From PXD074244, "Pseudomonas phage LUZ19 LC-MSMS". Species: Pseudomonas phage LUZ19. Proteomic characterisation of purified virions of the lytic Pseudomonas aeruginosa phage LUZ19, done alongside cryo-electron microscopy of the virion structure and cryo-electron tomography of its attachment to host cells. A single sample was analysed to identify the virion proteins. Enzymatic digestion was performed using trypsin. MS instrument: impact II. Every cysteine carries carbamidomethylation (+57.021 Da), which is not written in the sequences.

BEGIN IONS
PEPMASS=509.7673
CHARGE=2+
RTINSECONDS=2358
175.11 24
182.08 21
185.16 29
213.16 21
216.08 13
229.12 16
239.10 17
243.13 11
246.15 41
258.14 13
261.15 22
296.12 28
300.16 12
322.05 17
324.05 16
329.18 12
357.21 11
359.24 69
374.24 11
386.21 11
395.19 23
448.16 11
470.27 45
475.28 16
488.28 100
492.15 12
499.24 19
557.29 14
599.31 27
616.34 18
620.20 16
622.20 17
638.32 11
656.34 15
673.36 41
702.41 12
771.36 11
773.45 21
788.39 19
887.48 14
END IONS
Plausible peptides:
1. MNANLTLNK (strong)
Molecular formula: C42H75N13O14S
Error: -7.5 ppm
Backbone bonds with an ion: 6 of 8
From protein: Internal virion protein (gp37, A9J7C5)
Residues: 1089-1097
What each peak is:
| m/z | ion |
|---|---|
| 261.15 | y2+ |
| 357.21 | y3-NH3+ |
| 374.24 | y3+ |
| 475.28 | y4+ |
| 702.41 | y6+ |
| 773.45 | y7+ |
| 887.48 | y8+ |